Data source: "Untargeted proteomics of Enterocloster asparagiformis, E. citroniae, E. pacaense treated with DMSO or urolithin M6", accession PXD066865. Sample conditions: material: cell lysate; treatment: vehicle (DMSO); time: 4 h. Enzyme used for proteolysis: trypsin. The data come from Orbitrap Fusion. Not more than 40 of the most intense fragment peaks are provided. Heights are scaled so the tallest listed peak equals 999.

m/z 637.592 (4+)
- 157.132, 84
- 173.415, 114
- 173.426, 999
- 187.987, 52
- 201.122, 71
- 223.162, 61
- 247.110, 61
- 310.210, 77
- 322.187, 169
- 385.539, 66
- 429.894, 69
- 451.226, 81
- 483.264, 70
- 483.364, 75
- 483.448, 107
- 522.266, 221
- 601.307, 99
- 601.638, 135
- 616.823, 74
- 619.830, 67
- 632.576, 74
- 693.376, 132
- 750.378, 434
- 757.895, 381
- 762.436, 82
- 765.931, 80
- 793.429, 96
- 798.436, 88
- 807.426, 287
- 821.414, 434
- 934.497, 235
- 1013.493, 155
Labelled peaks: 322.187 y_2 +FR, 451.226 y_3 +E, 522.266 y_4 +A, 750.378 y_6 +LD, 821.414 y_7 +A, 934.497 y_8 +I, 693.376 b_12++, 757.895 b_13++ +E, 807.426 b_14++ +V, 310.210 internal PLV
Possible peptides: {"NKFQDSKLPLVDEVIALDAEFR": 0.90}
PTMs: none; Elemental formula: C115H183N29O36; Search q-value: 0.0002; Neutral mass: 2546.339 Da